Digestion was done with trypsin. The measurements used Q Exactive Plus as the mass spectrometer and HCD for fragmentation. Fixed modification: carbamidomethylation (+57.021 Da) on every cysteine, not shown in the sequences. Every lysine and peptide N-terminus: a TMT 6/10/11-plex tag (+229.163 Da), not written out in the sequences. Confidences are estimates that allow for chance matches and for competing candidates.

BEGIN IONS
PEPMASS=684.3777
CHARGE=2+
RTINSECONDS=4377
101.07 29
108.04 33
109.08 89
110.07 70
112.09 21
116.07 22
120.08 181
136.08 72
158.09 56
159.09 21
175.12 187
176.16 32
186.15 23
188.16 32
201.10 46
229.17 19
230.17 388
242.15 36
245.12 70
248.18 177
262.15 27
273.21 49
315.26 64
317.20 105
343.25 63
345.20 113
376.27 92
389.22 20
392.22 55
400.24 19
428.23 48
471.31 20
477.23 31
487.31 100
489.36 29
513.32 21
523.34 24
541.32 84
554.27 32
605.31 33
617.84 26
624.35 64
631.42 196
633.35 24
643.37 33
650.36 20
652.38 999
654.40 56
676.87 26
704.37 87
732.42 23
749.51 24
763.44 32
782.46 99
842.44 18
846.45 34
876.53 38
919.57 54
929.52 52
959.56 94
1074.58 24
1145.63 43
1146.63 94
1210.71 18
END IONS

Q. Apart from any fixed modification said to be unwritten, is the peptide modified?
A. Yes, it carries oxidation on M2.

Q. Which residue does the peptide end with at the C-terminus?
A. That is arginine (R).

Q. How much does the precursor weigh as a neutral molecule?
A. A neutral mass of 1366.741 Da follows from (m/z − 1.00728) × 2.

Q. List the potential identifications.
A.
  DM(+15.99)ILQFISR 99%

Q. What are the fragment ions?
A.
- 652.38: p-CH4SO++
- 230.17: whole tag
- 175.12: y1+
- 120.08: Imm-F
- 345.20: b1+
- 317.20: a1+
- 782.46: b5-CH4SO+
- 959.56: y8-CH4SO+
- 541.32: b3-CH4SO+
- 245.12: y2-NH3+
- 654.40: b4-CH4SO+
- 158.09: y1-NH3+
- 929.52: b6-CH4SO+
- 428.23: b2-CH4SO+
- 876.53: y7+
- 846.45: b5+
- 605.31: b3+
- 763.44: y6+
- 101.07: Imm-Q
- 262.15: y2+
- 112.09: Imm-R-NH3
- 650.36: y5+